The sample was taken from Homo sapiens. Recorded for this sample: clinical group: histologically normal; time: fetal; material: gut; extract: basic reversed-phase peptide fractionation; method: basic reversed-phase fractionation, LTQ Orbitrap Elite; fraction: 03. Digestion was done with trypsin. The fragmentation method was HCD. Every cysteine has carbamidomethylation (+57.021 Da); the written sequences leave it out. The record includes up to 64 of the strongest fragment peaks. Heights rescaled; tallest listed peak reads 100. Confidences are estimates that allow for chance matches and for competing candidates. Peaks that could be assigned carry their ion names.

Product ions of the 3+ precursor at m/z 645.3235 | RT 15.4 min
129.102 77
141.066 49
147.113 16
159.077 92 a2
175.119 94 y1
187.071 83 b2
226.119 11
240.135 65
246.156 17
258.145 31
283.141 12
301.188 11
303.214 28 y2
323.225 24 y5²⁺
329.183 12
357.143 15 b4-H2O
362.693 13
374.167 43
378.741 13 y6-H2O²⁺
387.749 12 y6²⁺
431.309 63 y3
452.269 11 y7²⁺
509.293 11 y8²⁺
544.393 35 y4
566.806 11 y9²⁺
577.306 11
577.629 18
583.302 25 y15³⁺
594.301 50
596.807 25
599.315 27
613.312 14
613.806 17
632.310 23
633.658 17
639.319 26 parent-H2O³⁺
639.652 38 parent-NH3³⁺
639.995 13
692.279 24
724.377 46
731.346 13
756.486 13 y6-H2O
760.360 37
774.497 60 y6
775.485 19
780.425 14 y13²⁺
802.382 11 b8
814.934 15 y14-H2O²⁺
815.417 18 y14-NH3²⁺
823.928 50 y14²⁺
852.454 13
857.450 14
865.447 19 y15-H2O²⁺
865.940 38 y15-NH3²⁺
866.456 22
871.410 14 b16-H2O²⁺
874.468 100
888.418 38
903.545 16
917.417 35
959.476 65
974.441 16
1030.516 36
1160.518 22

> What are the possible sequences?
  GETSGRVDDNEETIKKR (confidence 99%)